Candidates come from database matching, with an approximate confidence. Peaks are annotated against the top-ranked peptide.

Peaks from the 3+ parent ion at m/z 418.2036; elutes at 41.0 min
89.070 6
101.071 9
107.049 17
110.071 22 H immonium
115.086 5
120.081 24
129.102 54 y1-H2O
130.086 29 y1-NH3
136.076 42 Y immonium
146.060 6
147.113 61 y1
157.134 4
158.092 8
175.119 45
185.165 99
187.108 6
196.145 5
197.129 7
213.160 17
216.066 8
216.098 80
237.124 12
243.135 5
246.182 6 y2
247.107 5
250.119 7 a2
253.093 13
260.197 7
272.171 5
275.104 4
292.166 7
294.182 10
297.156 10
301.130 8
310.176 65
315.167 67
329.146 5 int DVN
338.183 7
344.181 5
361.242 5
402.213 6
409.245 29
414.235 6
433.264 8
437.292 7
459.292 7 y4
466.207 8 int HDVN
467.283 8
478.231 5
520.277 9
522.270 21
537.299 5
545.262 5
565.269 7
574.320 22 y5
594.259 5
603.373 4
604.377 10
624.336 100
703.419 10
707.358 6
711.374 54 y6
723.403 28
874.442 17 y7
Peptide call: NYTYHDVNVK
P(correct): 0.98
Runners-up: none
Molecular formula: C56H81N15O18
Explained intensity: 28%
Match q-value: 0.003
Measured neutral mass: 1251.589 Da

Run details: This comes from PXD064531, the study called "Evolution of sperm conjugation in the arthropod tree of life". Experimental condition: organism: Cuerna striata; material: spermatostyles (pooled from several males); extract: SDS-PAGE gel slice, in-gel tryptic digest; fraction: gel slice 2. Protein cleavage by trypsin. Acquisition was done on Orbitrap Fusion Lumos.